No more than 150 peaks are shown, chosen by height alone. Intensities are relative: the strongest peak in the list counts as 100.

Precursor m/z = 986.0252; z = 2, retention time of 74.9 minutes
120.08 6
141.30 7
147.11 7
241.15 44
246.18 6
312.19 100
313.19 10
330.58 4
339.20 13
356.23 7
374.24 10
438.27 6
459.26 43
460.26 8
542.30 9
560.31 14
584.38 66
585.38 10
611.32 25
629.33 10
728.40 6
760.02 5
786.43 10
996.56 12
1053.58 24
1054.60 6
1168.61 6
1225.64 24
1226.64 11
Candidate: (+27.99)-VLAFTSVGDGPLSDPIQVK
Confidence in the match: 0.90
Close rivals: none
Chemical formula: C89H143N21O29 | Calculated monoisotopic mass: 1970.0361 Da | Mass error: -0.1 ppm | Share of listed intensity explained: 89% | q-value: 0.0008 | Observed mass: 1970.036 Da
What each peak is: 147.11 y1, 246.18 y2, 374.24 y3, 584.38 y5, 786.43 y7, 1053.58 y10, 1168.61 y11, 1225.64 y12, 241.15 b2, 312.19 b3, 459.26 b4, 560.31 b5, 356.23 y3-18, 542.30 b5-18, 629.33 b6-18, 728.40 b7-18, 339.20 internal PIQ, 438.27 internal PIQV, 120.08 imm F, 313.19 b3 iso1, 460.26 b4 iso1, 585.38 y5 iso1, 1054.60 y10 iso1, 1226.64 y12 iso1

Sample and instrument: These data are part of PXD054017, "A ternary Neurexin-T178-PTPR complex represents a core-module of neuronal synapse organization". Species in the dataset: Mus musculus and Rattus norvegicus. Digestion was done with trypsin.